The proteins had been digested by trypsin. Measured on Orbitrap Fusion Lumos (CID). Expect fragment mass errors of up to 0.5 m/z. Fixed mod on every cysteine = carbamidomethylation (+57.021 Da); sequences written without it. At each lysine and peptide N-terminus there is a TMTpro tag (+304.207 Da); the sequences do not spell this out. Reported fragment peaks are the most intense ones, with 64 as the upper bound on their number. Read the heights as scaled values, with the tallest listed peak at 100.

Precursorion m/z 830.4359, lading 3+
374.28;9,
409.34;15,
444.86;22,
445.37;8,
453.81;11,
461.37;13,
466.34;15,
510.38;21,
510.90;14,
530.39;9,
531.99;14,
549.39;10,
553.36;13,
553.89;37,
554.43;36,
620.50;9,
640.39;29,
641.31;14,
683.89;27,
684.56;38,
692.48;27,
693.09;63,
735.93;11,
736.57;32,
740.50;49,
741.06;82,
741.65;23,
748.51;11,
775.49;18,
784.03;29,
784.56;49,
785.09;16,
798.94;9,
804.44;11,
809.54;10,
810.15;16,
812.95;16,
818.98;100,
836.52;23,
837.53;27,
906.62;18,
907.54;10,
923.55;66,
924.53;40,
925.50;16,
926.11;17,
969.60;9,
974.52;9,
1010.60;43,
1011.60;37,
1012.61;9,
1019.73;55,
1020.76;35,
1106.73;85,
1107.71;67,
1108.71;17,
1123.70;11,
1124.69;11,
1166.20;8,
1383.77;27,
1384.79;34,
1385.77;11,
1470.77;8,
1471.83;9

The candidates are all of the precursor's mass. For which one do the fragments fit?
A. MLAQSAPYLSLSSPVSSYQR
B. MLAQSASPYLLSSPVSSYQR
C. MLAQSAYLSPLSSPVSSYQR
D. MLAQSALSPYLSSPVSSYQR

Candidate D, MLAQSALSPYLSSPVSSYQR. Match counts for b and y ions: 12 for A, 11 for B, 11 for C and 17 for D.

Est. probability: 0.99
Assigned peaks: {"y3": 466.34, "y4": 553.36, "y5": 640.39, "y7": 836.52, "y8": 923.55, "y9": 1010.60, "y10": 1123.70, "y12": 1383.77, "y12²⁺": 692.48, "y13": 1470.77, "y13²⁺": 735.93, "b2": 549.39, "b3": 620.50, "b4": 748.51, "b6": 906.62, "b7": 1019.73, "b8": 1106.73, "b11²⁺": 740.50, "y5 isotope": 641.31, "b6 isotope": 907.54, "y8 isotope": 924.53, "b7 isotope": 1020.76, "b8 isotope": 1107.71, "y13 isotope": 1471.83}